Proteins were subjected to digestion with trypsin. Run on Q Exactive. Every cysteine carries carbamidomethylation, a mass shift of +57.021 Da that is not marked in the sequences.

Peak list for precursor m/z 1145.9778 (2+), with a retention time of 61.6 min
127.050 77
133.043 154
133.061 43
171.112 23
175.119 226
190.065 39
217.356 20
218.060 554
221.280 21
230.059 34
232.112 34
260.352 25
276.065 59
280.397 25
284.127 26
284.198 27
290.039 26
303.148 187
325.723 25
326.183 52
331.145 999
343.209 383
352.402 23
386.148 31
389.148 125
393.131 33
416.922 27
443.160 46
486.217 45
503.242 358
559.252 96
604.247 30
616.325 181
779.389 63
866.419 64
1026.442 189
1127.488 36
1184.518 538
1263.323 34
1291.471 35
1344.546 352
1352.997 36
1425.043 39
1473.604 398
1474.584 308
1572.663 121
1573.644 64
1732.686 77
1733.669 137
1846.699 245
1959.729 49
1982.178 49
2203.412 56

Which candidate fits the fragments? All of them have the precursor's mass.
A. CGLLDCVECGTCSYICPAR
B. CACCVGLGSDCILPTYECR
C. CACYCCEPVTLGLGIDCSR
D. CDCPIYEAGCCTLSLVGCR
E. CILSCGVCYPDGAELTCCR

A. b and y ions matched: 16 for A, 1 for B, 1 for C, 2 for D and 1 for E.

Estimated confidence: confident
Peak assignments: a(1) 133.043, int GL 171.112, y(1) 175.119, a(2) 190.065, b(2) 218.060, int DC 276.065, int GLL 284.198, a(3) 303.148, y(3)-17 326.183, b(3) 331.145, y(3) 343.209, int LDC 389.148, y(4)-17 486.217, y(4) 503.242, b(5) 559.252, y(5) 616.325, y(6) 779.389, y(7) 866.419, y(8) 1026.442, y(9) 1127.488, y(10) 1184.518, y(11) 1344.546, y(12) 1473.604, y(13) 1572.663, y(14) 1732.686